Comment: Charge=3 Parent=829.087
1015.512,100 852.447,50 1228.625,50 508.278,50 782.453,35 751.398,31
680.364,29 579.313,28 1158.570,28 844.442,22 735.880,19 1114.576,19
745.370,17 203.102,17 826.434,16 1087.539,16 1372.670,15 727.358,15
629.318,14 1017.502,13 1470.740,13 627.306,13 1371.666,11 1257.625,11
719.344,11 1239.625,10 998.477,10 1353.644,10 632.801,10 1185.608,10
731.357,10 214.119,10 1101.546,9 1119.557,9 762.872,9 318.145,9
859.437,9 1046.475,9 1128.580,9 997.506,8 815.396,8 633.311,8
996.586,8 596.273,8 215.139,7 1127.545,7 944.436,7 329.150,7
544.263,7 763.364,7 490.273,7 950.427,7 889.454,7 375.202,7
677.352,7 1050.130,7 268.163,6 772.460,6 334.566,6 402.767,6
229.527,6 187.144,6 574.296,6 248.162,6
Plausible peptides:
#1 ITADGSSIVGGQ(deam)AVNVYTATAPYTK (95%)
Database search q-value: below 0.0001
Annotation: 187.14 [a2], 214.12 [internal VN], 215.14 [b2], 248.16 [y2], 268.16 [b3-18], 490.27 [y4-18], 508.28 [y4], 579.31 [y5], 680.36 [y6], 727.36 [b8-18], 745.37 [b8], 751.40 [y7], 826.43 [b9-18], 844.44 [b9], 852.45 [y8], 997.51 [y9-18], 998.48 [y9-17], 1015.51 [y9], 1087.54 [b12], 1114.58 [y10], 1127.55 [y23-17^2], 1158.57 [b13], 1228.63 [y11], 1239.63 [b14-18], 1257.63 [b14], 1353.64 [b15-18], 1371.67 [b15], 1372.67 [b15 13C], 1470.74 [b16]

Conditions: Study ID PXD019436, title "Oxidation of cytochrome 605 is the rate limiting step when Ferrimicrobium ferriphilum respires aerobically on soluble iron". Species: Ferrimicrobium acidiphilum DSM 19497. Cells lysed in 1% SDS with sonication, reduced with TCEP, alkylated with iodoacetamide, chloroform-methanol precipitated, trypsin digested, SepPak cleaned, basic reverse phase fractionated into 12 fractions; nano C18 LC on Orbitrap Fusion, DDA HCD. The proteins were cleaved with trypsin. The mass spectrometer used was Orbitrap Fusion, with HCD as the fragmentation method.